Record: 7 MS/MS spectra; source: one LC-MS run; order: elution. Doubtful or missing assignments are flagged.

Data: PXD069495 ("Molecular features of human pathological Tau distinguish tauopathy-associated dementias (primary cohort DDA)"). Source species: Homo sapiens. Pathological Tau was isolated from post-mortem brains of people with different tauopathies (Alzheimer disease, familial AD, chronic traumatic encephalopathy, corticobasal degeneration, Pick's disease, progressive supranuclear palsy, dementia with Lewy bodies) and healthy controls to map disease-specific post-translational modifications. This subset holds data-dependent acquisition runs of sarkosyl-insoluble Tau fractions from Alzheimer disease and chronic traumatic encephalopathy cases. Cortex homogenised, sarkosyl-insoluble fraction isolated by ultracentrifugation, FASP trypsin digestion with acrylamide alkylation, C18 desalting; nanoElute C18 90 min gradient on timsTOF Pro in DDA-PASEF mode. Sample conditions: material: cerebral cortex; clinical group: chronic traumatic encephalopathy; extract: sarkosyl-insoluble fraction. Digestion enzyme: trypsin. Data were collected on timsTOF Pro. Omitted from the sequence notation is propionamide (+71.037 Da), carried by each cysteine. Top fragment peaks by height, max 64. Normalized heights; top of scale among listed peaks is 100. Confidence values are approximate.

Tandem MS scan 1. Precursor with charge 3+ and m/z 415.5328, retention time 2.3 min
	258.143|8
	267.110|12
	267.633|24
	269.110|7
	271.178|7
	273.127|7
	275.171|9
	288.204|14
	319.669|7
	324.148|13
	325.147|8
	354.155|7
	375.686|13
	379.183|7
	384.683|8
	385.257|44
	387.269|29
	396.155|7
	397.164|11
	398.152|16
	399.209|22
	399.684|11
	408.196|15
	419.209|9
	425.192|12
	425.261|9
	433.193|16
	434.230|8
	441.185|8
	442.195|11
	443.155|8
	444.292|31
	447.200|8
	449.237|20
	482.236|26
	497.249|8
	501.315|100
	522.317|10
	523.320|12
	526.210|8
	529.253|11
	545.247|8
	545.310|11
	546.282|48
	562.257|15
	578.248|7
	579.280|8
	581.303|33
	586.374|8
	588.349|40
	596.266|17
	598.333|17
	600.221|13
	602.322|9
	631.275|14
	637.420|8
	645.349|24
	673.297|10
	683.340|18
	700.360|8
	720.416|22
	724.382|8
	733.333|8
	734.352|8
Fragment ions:
275.17 y2
449.24 y4
683.34 y6
324.15 b2
425.19 b3
562.26 b4
325.15 b5^2
442.20 b7^2
258.14 y2-17
579.28 y5-17
631.28 b5-18
433.19 b7-18^2
Potential peptides:
  HWTHSFSSQK | near certain

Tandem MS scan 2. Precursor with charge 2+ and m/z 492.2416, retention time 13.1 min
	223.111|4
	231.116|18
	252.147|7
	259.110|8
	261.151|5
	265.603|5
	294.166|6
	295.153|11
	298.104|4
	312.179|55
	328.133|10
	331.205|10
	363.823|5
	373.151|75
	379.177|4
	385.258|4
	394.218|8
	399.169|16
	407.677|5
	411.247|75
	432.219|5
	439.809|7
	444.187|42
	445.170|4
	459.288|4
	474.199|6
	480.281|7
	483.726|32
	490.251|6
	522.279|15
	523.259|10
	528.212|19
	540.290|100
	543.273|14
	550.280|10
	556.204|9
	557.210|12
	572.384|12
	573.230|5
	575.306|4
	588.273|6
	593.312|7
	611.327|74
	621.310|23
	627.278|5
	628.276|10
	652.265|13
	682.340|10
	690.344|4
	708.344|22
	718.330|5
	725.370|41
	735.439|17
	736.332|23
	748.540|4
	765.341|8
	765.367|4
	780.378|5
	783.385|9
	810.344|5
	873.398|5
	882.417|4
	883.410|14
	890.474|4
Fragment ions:
312.18 y2
411.25 y3
540.29 y4
611.33 y5
725.37 y6
259.11 b2
373.15 b3
444.19 b4
573.23 b5
294.17 y2-18
295.15 y2-17
394.22 y3-17
522.28 y4-18
523.26 y4-17
593.31 y5-18
708.34 y6-17
556.20 b5-17
231.12 a2
483.73 precursor-17^2
Potential peptides:
  (pyro)-EFNAEVHR | likely

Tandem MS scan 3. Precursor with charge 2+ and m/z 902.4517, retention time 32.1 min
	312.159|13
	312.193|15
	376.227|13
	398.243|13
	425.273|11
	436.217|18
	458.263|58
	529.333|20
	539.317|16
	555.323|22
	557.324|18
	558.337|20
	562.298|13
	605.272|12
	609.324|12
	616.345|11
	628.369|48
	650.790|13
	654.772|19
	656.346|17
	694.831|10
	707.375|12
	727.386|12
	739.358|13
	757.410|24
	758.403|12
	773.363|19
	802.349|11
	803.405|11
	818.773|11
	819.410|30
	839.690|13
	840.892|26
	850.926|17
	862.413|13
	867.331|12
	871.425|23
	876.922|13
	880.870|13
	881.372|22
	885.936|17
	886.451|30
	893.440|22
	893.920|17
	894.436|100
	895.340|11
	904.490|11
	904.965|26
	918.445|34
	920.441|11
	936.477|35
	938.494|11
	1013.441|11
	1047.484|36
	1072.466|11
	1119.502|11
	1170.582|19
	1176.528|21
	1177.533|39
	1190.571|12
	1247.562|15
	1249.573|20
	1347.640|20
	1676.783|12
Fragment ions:
616.35 y5
918.45 y7
1047.48 y8
1176.53 y9
1247.56 y10
458.26 b4
557.32 b5
628.37 b6
757.41 b7
886.45 b8
727.39 y6-17
539.32 b5-18
529.33 a5
893.44 precursor-18^2
893.92 precursor-17^2
Potential peptides:
  KLTDVAEECQNNQLK | very likely

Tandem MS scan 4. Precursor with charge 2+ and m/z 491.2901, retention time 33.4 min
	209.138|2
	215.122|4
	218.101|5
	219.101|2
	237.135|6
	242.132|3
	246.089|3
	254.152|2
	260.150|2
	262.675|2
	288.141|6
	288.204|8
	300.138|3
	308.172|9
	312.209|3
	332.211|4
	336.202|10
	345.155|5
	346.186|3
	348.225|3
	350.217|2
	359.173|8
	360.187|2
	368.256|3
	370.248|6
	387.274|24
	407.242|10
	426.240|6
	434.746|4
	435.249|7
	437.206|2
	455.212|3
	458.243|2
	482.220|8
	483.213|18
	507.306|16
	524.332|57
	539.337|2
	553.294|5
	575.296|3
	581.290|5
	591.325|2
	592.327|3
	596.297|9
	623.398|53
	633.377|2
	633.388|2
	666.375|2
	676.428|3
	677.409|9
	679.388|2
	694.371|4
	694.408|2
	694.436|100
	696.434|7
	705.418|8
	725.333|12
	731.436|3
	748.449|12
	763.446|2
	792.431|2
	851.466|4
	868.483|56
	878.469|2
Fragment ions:
288.20 y2
387.27 y3
524.33 y4
623.40 y5
312.21 y5^2
694.44 y6
868.48 y7
434.75 y7^2
288.14 b2
359.17 b3
458.24 b4
694.37 b6
370.25 y3-17
507.31 y4-17
254.15 y4-17^2
677.41 y6-17
851.47 y7-17
426.24 y7-17^2
666.38 a6
237.14 int(VH)
246.09 int(CA)
308.17 int(AVH)
336.20 int(VHV)
350.22 int(HVI)
407.24 int(AVHV)
482.22 int(CAVH)
Potential peptides:
  LCAVHVIR | near certain

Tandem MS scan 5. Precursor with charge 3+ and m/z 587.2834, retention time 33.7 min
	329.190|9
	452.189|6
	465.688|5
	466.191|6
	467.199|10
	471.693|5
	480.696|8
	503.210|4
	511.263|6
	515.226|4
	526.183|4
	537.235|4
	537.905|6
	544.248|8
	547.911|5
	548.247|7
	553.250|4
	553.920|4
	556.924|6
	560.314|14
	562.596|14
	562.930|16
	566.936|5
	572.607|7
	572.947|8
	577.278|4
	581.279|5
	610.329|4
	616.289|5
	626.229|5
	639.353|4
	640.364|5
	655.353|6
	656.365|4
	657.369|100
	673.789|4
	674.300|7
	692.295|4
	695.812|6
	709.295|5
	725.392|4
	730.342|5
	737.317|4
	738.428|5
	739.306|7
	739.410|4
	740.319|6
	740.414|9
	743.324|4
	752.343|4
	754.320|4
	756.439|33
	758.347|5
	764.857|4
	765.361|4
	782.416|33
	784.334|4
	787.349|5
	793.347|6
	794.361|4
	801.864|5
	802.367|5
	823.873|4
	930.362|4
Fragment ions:
560.31 y6
657.37 y7
329.19 y7^2
756.44 y8
823.87 y16^2
743.32 b15^2
739.41 y8-17
581.28 precursor-18^3
511.26 int(PGGGNK)
Potential peptides:
  IGSLDNITHVPGGGNKK + an iron(III) ion in place of three protons (+52.911 Da) (site open) | toss-up

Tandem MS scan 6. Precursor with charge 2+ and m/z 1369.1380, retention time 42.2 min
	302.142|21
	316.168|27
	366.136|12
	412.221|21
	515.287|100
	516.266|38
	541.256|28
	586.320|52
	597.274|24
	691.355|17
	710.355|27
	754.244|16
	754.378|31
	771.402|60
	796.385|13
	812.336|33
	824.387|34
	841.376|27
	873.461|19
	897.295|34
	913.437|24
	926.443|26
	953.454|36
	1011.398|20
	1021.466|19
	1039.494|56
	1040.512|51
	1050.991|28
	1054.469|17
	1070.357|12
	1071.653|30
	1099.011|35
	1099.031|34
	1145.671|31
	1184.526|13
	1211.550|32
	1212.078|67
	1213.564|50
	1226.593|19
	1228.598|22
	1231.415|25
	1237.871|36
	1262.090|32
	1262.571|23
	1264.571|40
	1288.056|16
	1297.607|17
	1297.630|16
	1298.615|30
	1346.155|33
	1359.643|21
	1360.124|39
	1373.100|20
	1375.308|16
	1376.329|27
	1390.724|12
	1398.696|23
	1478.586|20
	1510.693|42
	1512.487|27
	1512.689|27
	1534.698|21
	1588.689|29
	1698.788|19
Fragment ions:
515.29 y5
586.32 y6
771.40 y8
1226.59 y13
1297.63 y14
1398.70 y15
913.44 y19^2
1211.55 y25^2
1262.09 y26^2
1297.61 y27^2
412.22 b5
541.26 b6
1039.49 b11
1510.69 b16
754.38 y8-17
926.44 y10-17
1021.47 b11-18
1359.64 precursor-18^2
1360.12 precursor-17^2
597.27 int(PEPAMA)
Potential peptides:
  AAATPEPAMAQPDSTAPEGATGQAPPSSK selected as M+1 | likely

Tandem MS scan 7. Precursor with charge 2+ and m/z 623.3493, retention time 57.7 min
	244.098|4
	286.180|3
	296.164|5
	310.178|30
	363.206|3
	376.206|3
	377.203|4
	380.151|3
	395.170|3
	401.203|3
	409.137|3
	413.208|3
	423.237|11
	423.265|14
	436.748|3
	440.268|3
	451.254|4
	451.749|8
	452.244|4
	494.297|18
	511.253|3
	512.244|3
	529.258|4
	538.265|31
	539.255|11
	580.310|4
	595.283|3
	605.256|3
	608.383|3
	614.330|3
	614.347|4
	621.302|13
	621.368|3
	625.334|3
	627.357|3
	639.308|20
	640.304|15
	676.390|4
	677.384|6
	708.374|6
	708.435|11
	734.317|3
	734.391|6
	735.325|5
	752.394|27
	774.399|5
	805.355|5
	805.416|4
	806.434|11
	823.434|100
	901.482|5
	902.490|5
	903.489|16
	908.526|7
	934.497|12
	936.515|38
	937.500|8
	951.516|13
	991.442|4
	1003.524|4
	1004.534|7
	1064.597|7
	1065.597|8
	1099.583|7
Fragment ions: none made
Potential peptides: not identified